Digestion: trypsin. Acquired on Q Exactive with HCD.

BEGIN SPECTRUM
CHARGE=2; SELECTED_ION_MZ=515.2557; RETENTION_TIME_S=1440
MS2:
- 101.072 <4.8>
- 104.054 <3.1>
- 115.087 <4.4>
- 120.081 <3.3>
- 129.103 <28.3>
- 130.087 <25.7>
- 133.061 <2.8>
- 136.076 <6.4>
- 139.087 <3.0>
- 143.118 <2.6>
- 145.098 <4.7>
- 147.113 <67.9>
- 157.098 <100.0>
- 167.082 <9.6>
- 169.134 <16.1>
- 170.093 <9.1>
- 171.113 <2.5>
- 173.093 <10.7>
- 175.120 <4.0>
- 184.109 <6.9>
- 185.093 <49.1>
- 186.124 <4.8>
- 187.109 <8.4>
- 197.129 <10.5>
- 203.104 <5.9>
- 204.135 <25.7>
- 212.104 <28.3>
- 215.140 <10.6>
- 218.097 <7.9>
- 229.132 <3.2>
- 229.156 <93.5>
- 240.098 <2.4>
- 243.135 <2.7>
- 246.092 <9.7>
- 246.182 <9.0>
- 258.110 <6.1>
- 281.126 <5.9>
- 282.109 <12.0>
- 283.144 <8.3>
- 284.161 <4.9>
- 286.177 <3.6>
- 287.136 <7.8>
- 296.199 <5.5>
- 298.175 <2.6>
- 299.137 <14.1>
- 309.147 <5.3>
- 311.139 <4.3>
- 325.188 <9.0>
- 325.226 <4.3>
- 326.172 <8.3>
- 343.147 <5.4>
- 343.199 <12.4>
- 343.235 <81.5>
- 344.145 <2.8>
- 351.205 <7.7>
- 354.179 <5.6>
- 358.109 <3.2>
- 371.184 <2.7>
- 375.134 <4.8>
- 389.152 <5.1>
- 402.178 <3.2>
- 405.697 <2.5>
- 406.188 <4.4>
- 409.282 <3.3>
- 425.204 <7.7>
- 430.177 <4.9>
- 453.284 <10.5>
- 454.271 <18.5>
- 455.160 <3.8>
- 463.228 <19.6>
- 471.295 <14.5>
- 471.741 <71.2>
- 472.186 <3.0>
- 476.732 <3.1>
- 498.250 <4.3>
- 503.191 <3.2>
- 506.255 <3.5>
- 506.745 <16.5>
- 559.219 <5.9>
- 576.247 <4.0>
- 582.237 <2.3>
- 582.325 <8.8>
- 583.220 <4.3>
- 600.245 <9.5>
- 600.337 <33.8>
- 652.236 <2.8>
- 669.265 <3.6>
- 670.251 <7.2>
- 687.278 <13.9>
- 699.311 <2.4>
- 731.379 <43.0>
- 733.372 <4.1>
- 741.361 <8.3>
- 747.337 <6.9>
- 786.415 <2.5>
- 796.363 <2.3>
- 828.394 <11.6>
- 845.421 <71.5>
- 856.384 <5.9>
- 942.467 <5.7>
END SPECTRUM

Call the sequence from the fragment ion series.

The neutral mass calculated from the precursor m/z 515.2557 and charge 2+ is 1028.497 Da.

y ladder, read from the C-terminal end, beginning with water plus a proton (19.018):
y1 147.113: +128.095 = K
y2 246.182: +99.069 = V
y3 343.235: +97.053 = P
y4 471.295: +128.060 = Q
y5 600.337: +129.042 = E
y6 731.379: +131.042 = M
y7 845.421: +114.042 = N
y8 942.467: +97.046 = P
Step from the last y ion to MH+: 87.04 = S

Here is the b series, read from the N-terminus and starting from a proton (1.007):
b2 185.093: +184.086 = a mass that would fit P + S
b3 299.137: +114.044 = N
b4 430.177: +131.040 = M
b5 559.219: +129.042 = E
b6 687.278: +128.059 = Q
From the end of the b ladder to the whole peptide (MH+, less water): 324.22 = a gap that this step does not resolve

SPNMEQPVK is the matched peptide, and its calculated mass is 1028.496 Da.

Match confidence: 99%
Labelled peaks: 101.072 (imm(Q)); 104.054 (imm(M)); 129.103 (y1-H2O); 130.087 (y1-NH3); 147.113 (y1); 157.098 (a2); 167.082 (b2-H2O); 169.134 (internal PV-CO); 184.109 (internal PN-CO); 185.093 (b2); 197.129 (internal PV); 212.104 (internal PN); 218.097 (internal NM-CO); 229.156 (y2-NH3); 240.098 (internal EQ-H2O); 246.092 (internal NM); 246.182 (y2); 258.110 (internal EQ); 281.126 (b3-H2O); 282.109 (b3-NH3); 299.137 (b3); 325.188 (internal QPV); 325.226 (y3-H2O); 343.147 (internal PNM); 343.235 (y3); 375.134 (internal NME); 389.152 (internal MEQ); 430.177 (b4); 453.284 (y4-H2O); 454.271 (y4-NH3); 463.228 (y8-NH3^2); 471.295 (y4); 471.741 (y8^2); 472.186 (internal PNME); 503.191 (internal NMEQ); 506.255 (p-H2O^2); 506.745 (p-NH3^2); 559.219 (b5); 582.325 (y5-H2O); 600.245 (internal PNMEQ); 600.337 (y5); 669.265 (b6-H2O); 670.251 (b6-NH3); 687.278 (b6); 731.379 (y6); 828.394 (y7-NH3); 845.421 (y7); 942.467 (y8)